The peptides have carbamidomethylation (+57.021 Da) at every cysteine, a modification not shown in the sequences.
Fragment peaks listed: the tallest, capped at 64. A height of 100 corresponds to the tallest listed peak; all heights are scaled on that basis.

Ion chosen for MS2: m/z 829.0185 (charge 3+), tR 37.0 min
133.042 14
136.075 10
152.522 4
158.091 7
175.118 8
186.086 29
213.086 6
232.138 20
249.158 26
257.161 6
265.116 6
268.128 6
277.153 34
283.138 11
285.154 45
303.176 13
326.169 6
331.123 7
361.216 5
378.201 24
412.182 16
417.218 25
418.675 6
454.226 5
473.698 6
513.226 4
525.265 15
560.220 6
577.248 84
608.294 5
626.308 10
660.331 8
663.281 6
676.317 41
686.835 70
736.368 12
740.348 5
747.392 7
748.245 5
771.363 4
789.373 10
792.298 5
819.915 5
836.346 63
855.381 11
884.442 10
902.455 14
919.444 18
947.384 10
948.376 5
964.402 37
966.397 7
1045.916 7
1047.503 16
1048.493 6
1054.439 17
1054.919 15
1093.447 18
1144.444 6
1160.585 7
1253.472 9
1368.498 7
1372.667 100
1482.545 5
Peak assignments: {"imm C(cam)": 133.042, "imm Y": 136.075, "y1-NH3": 158.091, "y1": 175.118, "internal GQ": 186.086, "y2": 232.138, "a2": 249.158, "internal YT": 265.116, "b2": 277.153, "internal PGQ": 283.138, "y3": 303.176, "internal TND": 331.123, "b3": 378.201, "internal PGQE": 412.182, "y4": 417.218, "y7++": 418.675, "internal PGQEI": 525.265, "y5-NH3": 560.220, "y5": 577.248, "internal PGQEIT": 626.308, "b6": 660.331, "y6": 676.317, "b7-H2O": 771.363, "b7": 789.373, "y13++": 792.298, "y7": 836.346, "b8-H2O": 884.442, "b8": 902.455, "y8-NH3": 947.384, "y8": 964.402, "y18-NH3++": 1045.916, "y9": 1093.447, "y10": 1253.472, "y11": 1368.498, "y12": 1482.545}
Peptide matches:
  LYTPGQEITNDCEQCVCNAGR, probability 0.99
Elemental formula: C99H157N31O38S3
Precursor mass error: -5.3 ppm
Explained intensity: 60%
Bond coverage: 17 of 20
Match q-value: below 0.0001
Taxon: Homo sapiens
Residues the ladder does not order: L1-Y2, P4-Q6

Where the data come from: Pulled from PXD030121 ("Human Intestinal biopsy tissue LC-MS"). This one is from Homo sapiens. Experimental condition: material: colon biopsy tissue; clinical group: severe ulcerative colitis; treatment: none (no infliximab history). The digesting enzyme was trypsin. The mass spectrometer used was Orbitrap Exploris 480, with HCD as the fragmentation method.